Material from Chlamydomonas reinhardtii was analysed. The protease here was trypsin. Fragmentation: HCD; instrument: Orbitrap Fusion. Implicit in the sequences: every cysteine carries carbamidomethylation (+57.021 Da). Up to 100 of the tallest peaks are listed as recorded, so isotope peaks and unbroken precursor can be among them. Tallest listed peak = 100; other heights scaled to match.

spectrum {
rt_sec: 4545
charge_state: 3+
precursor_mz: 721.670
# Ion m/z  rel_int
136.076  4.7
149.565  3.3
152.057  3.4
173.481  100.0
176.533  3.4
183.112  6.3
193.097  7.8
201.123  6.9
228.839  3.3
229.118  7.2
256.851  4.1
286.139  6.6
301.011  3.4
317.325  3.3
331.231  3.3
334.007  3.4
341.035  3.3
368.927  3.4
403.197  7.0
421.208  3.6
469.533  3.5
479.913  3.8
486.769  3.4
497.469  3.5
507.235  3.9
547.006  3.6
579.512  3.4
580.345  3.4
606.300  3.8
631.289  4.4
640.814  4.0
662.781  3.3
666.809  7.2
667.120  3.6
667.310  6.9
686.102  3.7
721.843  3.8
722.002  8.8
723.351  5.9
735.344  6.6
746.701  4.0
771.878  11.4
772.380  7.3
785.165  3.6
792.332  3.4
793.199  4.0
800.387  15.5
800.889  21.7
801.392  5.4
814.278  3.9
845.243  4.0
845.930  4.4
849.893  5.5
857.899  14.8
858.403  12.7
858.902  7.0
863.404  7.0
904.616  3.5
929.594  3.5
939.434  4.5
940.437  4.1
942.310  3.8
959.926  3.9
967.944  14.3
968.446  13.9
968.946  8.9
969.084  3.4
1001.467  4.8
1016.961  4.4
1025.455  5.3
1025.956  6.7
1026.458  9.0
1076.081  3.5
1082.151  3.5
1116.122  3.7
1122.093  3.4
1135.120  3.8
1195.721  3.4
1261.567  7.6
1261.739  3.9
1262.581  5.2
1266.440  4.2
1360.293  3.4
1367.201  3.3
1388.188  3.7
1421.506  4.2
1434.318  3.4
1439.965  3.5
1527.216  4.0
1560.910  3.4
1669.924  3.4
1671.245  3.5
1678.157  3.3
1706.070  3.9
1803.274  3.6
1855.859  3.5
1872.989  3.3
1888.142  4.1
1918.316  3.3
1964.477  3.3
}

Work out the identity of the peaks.
507.235 [y4], 606.300 [y5 +V], 735.344 [y6 +E], 863.404 [y7 +Q], 1261.567 [y10 +FNH], 631.289 [y10^2], 666.809 [y11^2 +A], 723.351 [y12^2 +I], 771.878 [y13^2 +P], 800.387 [y14^2 +G], 857.899 [y15^2 +D], 939.434 [y16^2 +Y], 967.944 [y17^2 +G], 1025.455 [y18^2 +D], 229.118 [b2 +LD], 286.139 [b3 +G], 201.123 [a2], 136.076 [immonium Y], 667.310 [y11^2 13C], 772.380 [y13^2 13C], 800.889 [y14^2 13C], 801.392 [y14^2 13C2], 858.403 [y15^2 13C], 858.902 [y15^2 13C2], 968.446 [y17^2 13C], 968.946 [y17^2 13C2], 1025.956 [y18^2 13C], 1026.458 [y18^2 13C2], 1262.581 [y10 13C]

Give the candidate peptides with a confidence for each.
LDGYDGPIAFNHQEVTACR
Match confidence: very strong, 99%

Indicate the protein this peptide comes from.
Nudix hydrolase domain-containing protein (CHLRE_08g381800v5, A0A2K3DI36), residues 145 to 163.

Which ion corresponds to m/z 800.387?
You are looking at y14^2 at m/z 800.387, which corresponds to the last 14 residues (GPIAFNHQEVTACR), charge 2+.

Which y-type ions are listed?
y4, y5, y6, y7, y10, y11, y12, y13, y14, y15, y16, y17 and y18.